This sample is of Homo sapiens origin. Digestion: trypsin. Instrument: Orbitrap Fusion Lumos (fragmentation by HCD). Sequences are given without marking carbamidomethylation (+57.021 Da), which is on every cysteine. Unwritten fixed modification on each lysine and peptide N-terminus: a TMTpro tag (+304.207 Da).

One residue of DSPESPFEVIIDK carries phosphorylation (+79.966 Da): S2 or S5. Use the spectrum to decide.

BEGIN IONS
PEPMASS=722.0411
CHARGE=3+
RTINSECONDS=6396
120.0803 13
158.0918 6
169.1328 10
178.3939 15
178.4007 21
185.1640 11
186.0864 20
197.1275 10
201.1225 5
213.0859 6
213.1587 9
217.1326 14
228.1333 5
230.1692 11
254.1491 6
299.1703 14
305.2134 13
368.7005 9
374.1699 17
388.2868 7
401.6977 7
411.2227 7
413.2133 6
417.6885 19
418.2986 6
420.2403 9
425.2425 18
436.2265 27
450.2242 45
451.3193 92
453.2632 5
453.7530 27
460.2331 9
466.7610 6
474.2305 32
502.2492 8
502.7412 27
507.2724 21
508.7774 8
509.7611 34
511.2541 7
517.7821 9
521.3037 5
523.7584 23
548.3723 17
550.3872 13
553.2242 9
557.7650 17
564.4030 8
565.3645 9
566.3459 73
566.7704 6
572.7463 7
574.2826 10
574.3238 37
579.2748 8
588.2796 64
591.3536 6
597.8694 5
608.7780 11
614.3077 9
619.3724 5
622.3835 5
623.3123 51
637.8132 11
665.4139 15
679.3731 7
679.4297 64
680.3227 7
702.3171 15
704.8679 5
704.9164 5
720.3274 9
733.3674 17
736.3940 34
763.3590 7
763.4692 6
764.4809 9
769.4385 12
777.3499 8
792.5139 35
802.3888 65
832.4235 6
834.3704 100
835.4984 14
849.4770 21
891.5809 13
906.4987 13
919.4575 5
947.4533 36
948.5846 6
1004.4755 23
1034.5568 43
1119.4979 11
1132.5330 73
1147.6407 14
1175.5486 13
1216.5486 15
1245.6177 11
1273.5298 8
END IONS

The site of modification is S5; the peptide is DSPES(+79.97)PFEVIIDK. What is seen for b(2) at 507.2724 and b(4) at 733.3674 fits S5 and does not fit S2.

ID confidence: very high, 99%
Matched peaks:
120.0803	immonium F
305.2134	tag ion
374.1699	PFE internal
420.2403	b(1)
451.3193	y(1)
507.2724	b(2)
566.3459	y(2)
679.4297	y(3)
733.3674	b(4)
792.5139	y(4)
802.3888	b(5)-H3PO4
891.5809	y(5)
1175.5486	b(8)-H3PO4
1273.5298	b(8)